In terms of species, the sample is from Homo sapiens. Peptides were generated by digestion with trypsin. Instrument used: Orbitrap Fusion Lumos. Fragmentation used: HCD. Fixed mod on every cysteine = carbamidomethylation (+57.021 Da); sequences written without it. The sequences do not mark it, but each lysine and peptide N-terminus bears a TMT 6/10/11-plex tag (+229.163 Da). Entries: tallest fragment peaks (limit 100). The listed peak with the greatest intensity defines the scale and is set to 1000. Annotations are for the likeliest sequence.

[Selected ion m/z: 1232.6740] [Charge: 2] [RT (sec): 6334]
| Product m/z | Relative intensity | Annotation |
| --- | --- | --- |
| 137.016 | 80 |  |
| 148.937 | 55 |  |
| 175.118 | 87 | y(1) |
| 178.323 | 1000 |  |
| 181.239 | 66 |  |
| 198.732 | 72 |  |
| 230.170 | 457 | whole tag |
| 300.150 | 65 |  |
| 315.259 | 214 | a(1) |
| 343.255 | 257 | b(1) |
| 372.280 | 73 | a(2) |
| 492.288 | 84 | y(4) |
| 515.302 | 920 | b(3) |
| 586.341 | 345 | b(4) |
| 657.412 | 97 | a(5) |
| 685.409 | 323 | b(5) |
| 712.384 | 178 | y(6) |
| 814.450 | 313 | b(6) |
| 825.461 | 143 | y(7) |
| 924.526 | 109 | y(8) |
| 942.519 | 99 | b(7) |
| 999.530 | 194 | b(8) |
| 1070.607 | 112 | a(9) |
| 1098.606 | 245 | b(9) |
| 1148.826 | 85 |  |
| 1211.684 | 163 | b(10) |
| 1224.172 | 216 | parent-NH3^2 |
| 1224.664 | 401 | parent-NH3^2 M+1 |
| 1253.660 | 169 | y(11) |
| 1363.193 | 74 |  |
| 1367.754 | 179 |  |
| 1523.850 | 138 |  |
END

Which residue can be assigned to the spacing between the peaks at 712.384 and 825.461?
The spacing of 113.077 matches leucine or isoleucine (L/I), whose residue mass is 113.084.

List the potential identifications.
LGDAVEQGVINNTVLGYFIGR
Confidence in the match: 99%